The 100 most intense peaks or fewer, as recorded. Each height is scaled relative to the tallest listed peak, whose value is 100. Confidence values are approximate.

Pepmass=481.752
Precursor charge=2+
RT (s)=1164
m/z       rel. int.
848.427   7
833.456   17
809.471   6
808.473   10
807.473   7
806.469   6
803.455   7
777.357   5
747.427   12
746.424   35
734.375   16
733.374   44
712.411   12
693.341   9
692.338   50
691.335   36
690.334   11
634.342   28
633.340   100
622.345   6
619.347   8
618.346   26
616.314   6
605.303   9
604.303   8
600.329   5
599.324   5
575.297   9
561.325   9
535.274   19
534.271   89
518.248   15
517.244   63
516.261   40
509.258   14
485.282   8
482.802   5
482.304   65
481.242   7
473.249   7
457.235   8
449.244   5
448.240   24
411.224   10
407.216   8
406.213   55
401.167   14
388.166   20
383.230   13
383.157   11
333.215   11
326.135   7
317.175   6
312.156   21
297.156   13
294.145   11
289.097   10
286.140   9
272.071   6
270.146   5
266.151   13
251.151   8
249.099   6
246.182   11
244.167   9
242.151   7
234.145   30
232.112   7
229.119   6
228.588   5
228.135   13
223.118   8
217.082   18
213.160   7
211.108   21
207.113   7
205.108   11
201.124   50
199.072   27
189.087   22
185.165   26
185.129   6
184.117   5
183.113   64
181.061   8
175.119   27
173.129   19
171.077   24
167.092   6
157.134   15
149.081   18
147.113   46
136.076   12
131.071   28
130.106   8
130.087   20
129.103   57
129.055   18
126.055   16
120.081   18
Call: ESLVQC[Carbamidomethyl]VK
Estimated confidence: very high
Modifications: carbamidomethylation on C6
Formula: C40H71N11O14S
Theoretical neutral mass: 961.4903 Da
Explained intensity: 41%
Taxon: Homo sapiens
Order taken from the database: none
Identified fragments:
129.103 → y1-18
130.087 → y1-17
130.106 → y1-18 isotope
147.113 → y1
189.087 → a2
199.072 → b2-18
217.082 → b2
246.182 → y2
312.156 → b3-18
317.175 → y5(2+)
388.166 → int VQC[Carbamidomethyl]
406.213 → y3
407.216 → y3 isotope
411.224 → b4-18
516.261 → y4-18
517.244 → y4-17
518.248 → y4-17 isotope
534.271 → y4
535.274 → y4 isotope
616.314 → y5-17
633.340 → y5
634.342 → y5 isotope
746.424 → y6
747.427 → y6 isotope
833.456 → y7

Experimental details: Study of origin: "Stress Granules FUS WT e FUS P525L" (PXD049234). Material from Homo sapiens was analysed. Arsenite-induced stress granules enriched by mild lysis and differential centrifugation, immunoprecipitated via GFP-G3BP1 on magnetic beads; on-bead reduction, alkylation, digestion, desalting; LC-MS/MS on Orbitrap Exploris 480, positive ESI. Sample conditions: material: stress granule immunoprecipitate; genotype: FUS wild type; treatment: anti-GFP pull-down (GFP-G3BP1); stress: sodium arsenite 0.5 mM. Peptides were generated by digestion with trypsin. MS2 spectra: HCD, acquired on Orbitrap Exploris 480.